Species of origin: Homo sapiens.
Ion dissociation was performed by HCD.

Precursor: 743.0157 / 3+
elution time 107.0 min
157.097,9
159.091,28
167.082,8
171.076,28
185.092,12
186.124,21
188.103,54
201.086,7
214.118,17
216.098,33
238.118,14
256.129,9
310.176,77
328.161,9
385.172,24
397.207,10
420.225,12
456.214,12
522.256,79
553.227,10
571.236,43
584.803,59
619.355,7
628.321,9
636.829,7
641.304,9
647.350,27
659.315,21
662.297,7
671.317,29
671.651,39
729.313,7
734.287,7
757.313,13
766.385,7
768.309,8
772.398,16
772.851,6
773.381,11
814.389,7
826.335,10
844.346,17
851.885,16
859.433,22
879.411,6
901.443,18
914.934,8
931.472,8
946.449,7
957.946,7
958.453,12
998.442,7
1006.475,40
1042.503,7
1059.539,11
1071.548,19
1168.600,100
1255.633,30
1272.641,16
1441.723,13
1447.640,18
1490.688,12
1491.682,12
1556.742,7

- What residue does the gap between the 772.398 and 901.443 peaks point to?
  Gap of 129.045 observed, consistent with residue mass 129.043 for glutamate (E).

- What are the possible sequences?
  NTPSAEADWSPGLELHPDYK
ID confidence: 99%

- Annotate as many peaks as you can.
  157.097 = int PS-28 | 159.091 = immonium W | 167.082 = int PS-18 | 185.092 = int PS | 188.103 = a_2 | 201.086 = int AE | 216.098 = b_2 | 238.118 = int PSA-18 | 256.129 = int PSA | 310.176 = y_2 | 385.172 = int PSAE | 397.207 = int PGLE | 522.256 = y_4 | 571.236 = int PSAEAD | 584.803 = y_10(2+) | 628.321 = y_11(2+) | 641.304 = y_5-18 | 647.350 = int PGLELH | 659.315 = y_5 | 671.317 = y_18(3+) | 671.651 = y_18(3+) M+1 | 768.309 = b_8-18 | 772.398 = y_6 | 814.389 = y_14(2+) | 901.443 = y_7 | 957.946 = y_17(2+) | 958.453 = y_17(2+) M+1 | 1006.475 = y_18(2+) | 1071.548 = y_9 | 1168.600 = y_10 | 1255.633 = y_11 | 1441.723 = y_12 | 1556.742 = y_13